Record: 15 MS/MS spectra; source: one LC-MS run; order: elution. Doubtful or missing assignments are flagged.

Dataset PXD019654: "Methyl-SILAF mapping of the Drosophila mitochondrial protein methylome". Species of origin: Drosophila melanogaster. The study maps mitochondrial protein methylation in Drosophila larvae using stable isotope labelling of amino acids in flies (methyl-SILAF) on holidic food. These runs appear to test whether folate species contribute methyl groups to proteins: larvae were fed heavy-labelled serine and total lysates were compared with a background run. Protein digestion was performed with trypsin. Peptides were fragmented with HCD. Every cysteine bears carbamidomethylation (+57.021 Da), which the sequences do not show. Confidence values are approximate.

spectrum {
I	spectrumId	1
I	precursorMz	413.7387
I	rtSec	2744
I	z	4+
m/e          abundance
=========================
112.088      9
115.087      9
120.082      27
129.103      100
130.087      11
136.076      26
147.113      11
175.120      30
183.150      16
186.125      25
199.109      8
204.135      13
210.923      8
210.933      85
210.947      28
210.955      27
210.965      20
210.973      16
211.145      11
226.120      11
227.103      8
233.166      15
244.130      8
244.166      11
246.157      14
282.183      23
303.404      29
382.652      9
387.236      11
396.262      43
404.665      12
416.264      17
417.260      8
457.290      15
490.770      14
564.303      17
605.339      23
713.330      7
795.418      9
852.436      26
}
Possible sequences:
1. KADKPTVRQPDAVAR (prob. 85%)
Modifications: none
Elemental formula: C70H122N24O22
Theoretical neutral mass: 1650.9166 Da
Share of listed intensity explained: 11%
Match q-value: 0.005
Species: Drosophila melanogaster
Precursor neutral mass: 1650.926 Da
Peaks accounted for:
175.120: y1
605.339: y11²⁺
416.264: y4
246.157: y2
112.088: imm R-NH3

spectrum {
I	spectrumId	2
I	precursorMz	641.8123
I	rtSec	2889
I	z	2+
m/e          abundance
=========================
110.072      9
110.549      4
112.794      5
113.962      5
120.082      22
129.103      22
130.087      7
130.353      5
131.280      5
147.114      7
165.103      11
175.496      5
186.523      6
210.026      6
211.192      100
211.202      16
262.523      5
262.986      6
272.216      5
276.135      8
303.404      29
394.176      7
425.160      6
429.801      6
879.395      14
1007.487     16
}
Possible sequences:
1. FQKQELDCSK (prob. 90%)
Modifications: only the fixed ones
Elemental formula: C54H87N15O19S
Theoretical neutral mass: 1281.6023 Da
Share of listed intensity explained: 31%
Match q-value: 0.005
Species: Drosophila melanogaster
Precursor neutral mass: 1281.610 Da
Peaks accounted for:
129.103: y1-H2O
120.082: imm F
1007.487: y8
879.395: y7
276.135: b2
394.176: y3
147.114: y1
130.087: y1-NH3

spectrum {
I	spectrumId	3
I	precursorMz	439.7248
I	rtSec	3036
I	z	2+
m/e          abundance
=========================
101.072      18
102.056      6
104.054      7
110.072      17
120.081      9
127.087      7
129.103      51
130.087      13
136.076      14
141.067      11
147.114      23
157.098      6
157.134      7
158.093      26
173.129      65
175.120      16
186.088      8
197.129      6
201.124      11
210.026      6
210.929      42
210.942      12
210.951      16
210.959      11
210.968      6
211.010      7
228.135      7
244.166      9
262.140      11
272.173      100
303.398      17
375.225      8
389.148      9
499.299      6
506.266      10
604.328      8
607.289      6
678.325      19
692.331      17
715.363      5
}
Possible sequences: no confident match
Precursor neutral mass: 877.435 Da

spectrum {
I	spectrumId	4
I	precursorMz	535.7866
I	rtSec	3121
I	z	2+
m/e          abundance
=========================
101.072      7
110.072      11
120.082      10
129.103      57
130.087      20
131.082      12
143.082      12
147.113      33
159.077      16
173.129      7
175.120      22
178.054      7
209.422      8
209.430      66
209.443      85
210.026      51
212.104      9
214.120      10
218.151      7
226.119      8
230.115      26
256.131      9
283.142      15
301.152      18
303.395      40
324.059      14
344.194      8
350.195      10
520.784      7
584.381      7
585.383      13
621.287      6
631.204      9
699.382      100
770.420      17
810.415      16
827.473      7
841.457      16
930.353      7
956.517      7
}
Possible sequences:
1. ASAAAVGVGDPR (prob. 85%)
Modifications: none
Elemental formula: C44H75N15O16
Theoretical neutral mass: 1069.5516 Da
Share of listed intensity explained: 34%
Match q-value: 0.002
Species: Drosophila melanogaster
Precursor neutral mass: 1069.559 Da
Peaks accounted for:
699.382: y7
230.115: b3
175.120: y1
301.152: b4
770.420: y8
841.457: y9
159.077: b2
283.142: b4-H2O
131.082: a2
350.195: y7²⁺
214.120: int AAA
212.104: b3-H2O

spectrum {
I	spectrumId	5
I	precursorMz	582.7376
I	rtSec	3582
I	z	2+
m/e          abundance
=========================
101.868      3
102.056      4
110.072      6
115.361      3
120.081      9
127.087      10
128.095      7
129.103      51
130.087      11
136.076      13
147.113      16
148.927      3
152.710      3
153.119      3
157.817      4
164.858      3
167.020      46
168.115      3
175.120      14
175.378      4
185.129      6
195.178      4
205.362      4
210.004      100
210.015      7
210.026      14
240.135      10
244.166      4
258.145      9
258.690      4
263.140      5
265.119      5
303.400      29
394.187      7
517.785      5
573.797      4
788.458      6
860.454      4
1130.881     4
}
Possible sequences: unknown
Precursor neutral mass: 1163.461 Da

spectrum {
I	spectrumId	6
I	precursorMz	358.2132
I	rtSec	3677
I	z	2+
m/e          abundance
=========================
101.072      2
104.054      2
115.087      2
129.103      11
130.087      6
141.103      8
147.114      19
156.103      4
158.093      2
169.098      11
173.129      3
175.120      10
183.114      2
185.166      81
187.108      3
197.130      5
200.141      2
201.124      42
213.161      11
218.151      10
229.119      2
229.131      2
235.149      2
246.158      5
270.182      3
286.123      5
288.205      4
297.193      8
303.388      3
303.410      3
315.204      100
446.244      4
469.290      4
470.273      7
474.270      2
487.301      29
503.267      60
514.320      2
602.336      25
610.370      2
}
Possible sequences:
1. LVGMPAK (prob. 95%)
Modifications: none
Elemental formula: C32H58N8O8S
Theoretical neutral mass: 714.4098 Da
Share of listed intensity explained: 80%
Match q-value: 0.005
Species: Drosophila melanogaster
Precursor neutral mass: 714.412 Da
Peaks accounted for:
315.204: y3
185.166: a2
503.267: y5
201.124: y2-NH3
602.336: y6
147.114: y1
213.161: b2
169.098: int PA
129.103: y1-H2O
218.151: y2
297.193: y3-H2O
141.103: int PA-CO
130.087: y1-NH3
286.123: int GMP
446.244: y4
270.182: b3
200.141: y2-H2O
104.054: imm M

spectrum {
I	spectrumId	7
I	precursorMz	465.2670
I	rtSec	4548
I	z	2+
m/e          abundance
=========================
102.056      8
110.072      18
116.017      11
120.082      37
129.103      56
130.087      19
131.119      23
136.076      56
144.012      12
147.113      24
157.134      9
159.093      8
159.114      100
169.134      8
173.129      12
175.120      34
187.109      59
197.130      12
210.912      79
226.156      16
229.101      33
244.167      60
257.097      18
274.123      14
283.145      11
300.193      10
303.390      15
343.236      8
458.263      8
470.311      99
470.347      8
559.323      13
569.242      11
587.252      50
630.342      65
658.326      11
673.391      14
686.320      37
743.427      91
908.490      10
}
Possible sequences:
1. SVLCPVVR (prob. 70%)
Precursor neutral mass: 928.519 Da
Peaks accounted for:
159.114: a2
470.311: y4
743.427: y6
630.342: y5
187.109: b2
175.120: y1
300.193: b3

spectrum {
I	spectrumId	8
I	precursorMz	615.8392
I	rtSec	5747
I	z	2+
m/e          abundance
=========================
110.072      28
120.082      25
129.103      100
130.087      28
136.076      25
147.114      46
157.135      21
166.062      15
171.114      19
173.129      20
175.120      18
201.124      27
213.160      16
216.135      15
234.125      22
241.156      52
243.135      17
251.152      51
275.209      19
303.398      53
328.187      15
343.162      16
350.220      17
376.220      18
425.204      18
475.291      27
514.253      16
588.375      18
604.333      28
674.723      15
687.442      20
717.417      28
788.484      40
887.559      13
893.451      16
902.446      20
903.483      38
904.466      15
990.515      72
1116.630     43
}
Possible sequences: no confident match
Precursor neutral mass: 1229.664 Da

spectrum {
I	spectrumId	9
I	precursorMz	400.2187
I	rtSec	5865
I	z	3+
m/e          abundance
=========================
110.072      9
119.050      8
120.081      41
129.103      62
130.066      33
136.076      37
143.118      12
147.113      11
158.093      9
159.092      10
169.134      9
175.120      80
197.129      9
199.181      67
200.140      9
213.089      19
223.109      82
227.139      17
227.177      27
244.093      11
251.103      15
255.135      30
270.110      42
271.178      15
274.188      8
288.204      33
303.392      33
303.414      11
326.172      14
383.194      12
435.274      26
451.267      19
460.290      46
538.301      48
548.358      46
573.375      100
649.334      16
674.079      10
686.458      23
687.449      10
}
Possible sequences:
1. AKFWQSYIR (prob. 95%)
Modifications: none
Elemental formula: C58H83N15O13
Theoretical neutral mass: 1197.6295 Da
Share of listed intensity explained: 28%
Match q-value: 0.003
Precursor neutral mass: 1197.634 Da
Peaks accounted for:
175.120: y1
538.301: y4
120.081: imm F
136.076: imm Y
288.204: y2
451.267: y3
649.334: y5-NH3
271.178: y2-NH3
159.092: imm W
158.093: y1-NH3
200.140: b2

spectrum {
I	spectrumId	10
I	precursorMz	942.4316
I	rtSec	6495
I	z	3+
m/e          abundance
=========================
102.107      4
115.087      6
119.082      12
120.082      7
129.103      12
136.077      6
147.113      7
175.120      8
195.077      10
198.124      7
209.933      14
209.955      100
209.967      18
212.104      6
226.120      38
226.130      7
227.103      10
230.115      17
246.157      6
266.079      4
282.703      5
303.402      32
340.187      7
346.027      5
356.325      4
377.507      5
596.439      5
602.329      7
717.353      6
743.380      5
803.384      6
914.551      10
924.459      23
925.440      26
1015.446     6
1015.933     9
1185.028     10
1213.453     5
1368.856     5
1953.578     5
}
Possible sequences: none found
Precursor neutral mass: 2824.273 Da

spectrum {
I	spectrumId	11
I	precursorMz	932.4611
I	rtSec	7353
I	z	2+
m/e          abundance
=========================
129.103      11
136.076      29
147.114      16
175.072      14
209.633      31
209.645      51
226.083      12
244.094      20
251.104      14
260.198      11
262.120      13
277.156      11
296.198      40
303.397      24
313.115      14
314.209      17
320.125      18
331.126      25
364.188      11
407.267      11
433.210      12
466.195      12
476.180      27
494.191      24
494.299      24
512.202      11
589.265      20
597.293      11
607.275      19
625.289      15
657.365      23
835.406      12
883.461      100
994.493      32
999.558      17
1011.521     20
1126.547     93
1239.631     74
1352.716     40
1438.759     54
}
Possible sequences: unknown
Precursor neutral mass: 1862.908 Da

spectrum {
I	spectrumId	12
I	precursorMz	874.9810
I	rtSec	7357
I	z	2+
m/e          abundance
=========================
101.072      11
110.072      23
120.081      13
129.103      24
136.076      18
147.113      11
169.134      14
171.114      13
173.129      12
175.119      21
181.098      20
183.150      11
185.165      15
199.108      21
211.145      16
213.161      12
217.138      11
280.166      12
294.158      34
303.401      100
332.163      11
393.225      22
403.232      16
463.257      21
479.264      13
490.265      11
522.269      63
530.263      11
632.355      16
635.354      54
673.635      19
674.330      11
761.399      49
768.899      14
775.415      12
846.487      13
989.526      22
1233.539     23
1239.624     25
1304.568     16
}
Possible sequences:
1. LVPTVSYISDAINQTK (prob. 80%)
Precursor neutral mass: 1747.947 Da
Peaks accounted for:
1239.624: y11
129.103: y1-H2O
989.526: y9
136.076: imm Y
185.165: a2
768.899: y14²⁺
213.161: b2
101.072: imm Q
490.265: y4
147.113: y1

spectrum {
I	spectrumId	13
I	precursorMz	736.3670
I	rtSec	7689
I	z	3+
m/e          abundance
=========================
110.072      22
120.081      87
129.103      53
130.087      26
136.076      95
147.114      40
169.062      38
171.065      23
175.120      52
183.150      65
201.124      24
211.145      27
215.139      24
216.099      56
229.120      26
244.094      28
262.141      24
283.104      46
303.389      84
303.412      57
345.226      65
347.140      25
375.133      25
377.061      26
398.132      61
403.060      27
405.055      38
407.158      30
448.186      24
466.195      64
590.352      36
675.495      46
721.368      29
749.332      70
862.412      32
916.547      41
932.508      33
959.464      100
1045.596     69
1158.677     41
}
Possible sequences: not identified
Precursor neutral mass: 2206.079 Da

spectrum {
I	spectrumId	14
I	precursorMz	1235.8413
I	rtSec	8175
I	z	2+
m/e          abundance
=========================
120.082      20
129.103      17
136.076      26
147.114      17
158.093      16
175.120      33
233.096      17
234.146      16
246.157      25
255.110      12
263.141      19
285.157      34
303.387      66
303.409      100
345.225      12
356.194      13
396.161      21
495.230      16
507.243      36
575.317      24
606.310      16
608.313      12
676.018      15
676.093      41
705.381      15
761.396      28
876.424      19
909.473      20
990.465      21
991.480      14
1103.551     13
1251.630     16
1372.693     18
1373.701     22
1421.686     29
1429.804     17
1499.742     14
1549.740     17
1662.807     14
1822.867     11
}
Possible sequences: no confident match
Precursor neutral mass: 2469.668 Da

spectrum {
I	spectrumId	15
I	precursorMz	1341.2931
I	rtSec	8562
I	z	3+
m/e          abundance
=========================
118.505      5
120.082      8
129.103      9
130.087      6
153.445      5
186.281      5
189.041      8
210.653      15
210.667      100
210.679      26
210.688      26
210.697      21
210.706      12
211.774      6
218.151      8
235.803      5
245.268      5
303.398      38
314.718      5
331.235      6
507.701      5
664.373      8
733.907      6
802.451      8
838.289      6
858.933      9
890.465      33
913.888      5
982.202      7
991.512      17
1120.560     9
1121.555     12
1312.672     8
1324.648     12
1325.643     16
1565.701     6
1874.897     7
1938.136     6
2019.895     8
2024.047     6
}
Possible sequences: not identified
Precursor neutral mass: 4020.857 Da